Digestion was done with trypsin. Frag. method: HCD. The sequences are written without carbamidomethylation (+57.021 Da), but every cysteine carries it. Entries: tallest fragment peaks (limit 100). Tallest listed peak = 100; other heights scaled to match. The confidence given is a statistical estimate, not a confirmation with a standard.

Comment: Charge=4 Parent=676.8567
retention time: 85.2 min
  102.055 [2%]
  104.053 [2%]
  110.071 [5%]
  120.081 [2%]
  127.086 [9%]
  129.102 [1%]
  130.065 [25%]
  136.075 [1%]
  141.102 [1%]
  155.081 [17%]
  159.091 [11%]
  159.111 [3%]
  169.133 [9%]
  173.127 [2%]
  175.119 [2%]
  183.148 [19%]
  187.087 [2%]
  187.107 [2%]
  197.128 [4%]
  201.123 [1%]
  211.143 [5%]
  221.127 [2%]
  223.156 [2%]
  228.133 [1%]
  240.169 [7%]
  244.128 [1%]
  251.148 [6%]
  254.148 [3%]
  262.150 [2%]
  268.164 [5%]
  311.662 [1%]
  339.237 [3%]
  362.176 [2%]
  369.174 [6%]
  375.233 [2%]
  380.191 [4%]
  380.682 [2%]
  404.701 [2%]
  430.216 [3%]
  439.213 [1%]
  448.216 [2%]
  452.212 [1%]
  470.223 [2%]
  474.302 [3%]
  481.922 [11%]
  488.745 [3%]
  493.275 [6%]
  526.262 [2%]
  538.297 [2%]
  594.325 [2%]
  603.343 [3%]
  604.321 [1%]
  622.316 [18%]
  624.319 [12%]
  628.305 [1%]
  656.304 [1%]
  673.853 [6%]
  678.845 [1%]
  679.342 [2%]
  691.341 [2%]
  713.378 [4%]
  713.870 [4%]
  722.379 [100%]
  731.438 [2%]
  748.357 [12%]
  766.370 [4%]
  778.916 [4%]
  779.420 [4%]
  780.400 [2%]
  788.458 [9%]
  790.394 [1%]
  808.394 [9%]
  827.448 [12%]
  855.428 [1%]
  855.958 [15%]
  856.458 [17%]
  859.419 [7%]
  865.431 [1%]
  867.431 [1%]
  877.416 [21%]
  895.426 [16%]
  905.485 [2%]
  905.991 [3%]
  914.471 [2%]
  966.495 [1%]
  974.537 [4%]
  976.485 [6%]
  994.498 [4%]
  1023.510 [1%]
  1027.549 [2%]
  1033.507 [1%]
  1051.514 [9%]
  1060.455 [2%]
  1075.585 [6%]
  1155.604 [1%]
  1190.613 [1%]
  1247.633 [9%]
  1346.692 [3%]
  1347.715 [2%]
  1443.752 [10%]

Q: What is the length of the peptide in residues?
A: Residue count: 24.

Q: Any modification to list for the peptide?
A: No modifications to list.

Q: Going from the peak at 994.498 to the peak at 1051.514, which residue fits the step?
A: That is a gap of 57.016, so it matches glycine (G) (residue mass 57.021).

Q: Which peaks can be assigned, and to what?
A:
175.12  y1+
262.15  y2+
375.23  y3+
474.30  y4+
603.34  y5+
731.44  y6+
788.46  y7+
974.54  y8+
1075.59  y9+
538.30  y9++
1190.61  y10+
1247.63  y11+
624.32  y11++
1346.69  y12+
673.85  y12++
1443.75  y13+
722.38  y13++
481.92  y13+++
778.92  y14++
827.45  y15++
855.96  y16++
905.49  y17++
856.46  y23+++
251.15  b2+
380.19  b3+
493.28  b4+
622.32  b5+
311.66  b5++
808.39  b6+
404.70  b6++
895.43  b7+
448.22  b7++
994.50  b8+
1051.51  b9+
526.26  b9++
713.38  y13-H2O++
713.87  y13-NH3++
877.42  b7-H2O+
439.21  b7-H2O++
976.49  b8-H2O+
488.75  b8-H2O++
1033.51  b9-H2O+
223.16  a2+
594.33  a5+
780.40  a6+
867.43  a7+
966.50  a8+
127.09  int. GP-CO
155.08  int. GP
159.11  int. SV-CO
169.13  int. PV-CO
173.13  int. IS-CO
183.15  int. PI-CO
187.11  int. SV
197.13  int. PV
201.12  int. IS
211.14  int. PI
244.13  int. SVG
254.15  int. VGP
268.16  int. GPI
369.17  int. PVGD
470.22  int. PVGDT
656.30  int. PVGDTW
102.06  imm E
110.07  imm H
159.09  imm W
779.42  y14++ iso1
905.99  y17++ iso1

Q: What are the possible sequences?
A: HLELEWSVGPIPVGDTWGKEVISR
How sure: 99%

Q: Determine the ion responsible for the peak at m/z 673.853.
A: The m/z 673.853 peak is y12++, meaning the last 12 residues (VGDTWGKEVISR), charge 2+.

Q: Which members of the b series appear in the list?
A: b2, b3, b4, b5, b6, b7, b8 and b9.

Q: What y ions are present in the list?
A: y1, y2, y3, y4, y5, y6, y7, y8, y9, y10, y11, y12, y13, y14, y15, y16, y17 and y23.

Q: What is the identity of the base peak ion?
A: m/z: 722.379 | Ion: y13++ | Description: the last 13 residues (PVGDTWGKEVISR), charge 2+